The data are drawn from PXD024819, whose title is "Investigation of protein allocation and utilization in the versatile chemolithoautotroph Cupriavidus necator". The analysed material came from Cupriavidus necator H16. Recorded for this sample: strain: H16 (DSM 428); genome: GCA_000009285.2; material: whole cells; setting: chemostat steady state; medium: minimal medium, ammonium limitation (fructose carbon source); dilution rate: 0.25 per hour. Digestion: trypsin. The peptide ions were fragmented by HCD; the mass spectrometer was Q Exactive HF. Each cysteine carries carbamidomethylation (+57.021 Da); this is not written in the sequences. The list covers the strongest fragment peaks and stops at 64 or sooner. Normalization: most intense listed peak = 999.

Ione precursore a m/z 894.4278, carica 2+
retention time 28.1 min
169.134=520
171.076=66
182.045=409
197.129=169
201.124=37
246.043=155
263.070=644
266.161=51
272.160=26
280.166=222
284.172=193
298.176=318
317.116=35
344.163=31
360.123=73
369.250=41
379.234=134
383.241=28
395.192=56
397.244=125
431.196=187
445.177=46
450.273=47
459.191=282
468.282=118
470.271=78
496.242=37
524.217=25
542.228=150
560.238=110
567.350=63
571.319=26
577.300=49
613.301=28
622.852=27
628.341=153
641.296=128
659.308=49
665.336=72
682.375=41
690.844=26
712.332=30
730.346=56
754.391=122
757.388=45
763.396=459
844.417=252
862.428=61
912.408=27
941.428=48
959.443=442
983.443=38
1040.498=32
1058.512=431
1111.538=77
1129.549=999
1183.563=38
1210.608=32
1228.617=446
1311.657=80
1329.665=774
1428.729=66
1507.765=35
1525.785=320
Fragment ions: 284.172 (y2); 383.241 (y3); 470.271 (y4); 571.319 (y5); 628.341 (y6); 757.388 (y7); 844.417 (y8); 959.443 (y9); 1058.512 (y10); 1129.549 (y11); 1228.617 (y12); 1329.665 (y13); 665.336 (y13 2+); 1428.729 (y14); 1525.785 (y15); 763.396 (y15 2+); 263.070 (b2); 360.123 (b3); 459.191 (b4); 560.238 (b5); 659.308 (b6); 730.346 (b7); 266.161 (y2-H2O); 941.428 (y9-H2O); 1040.498 (y10-H2O); 1111.538 (y11-H2O); 1210.608 (y12-H2O); 1311.657 (y13-H2O); 1507.765 (y15-H2O); 754.391 (y15-H2O 2+); 395.192 (b4-CH4SO); 496.242 (b5-CH4SO); 542.228 (b5-H2O); 641.296 (b6-H2O); 712.332 (b7-H2O); 431.196 (a4); 862.428 (precursor-CH4SO 2+); 169.134 (internal PV-CO); 197.129 (internal PV); 201.124 (internal VT); 272.160 (internal TVA); 280.166 (internal PVT-H2O); 298.176 (internal PVT); 344.163 (internal M[Oxidation]PV); 397.244 (internal PVTV); 468.282 (internal PVTVA); 567.350 (internal PVTVAV)
Best hit: DM[Oxidation]PVTVAVDSEGTSVHK [0.99]
Calculated mass: 1786.8407 Da; Explained intensity: 88%; Backbone bonds with an ion: 14 of 16; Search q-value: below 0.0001; Protein match: Fumarate hydratase class I (fumA, Q0K8Q6); Taxon: Cupriavidus necator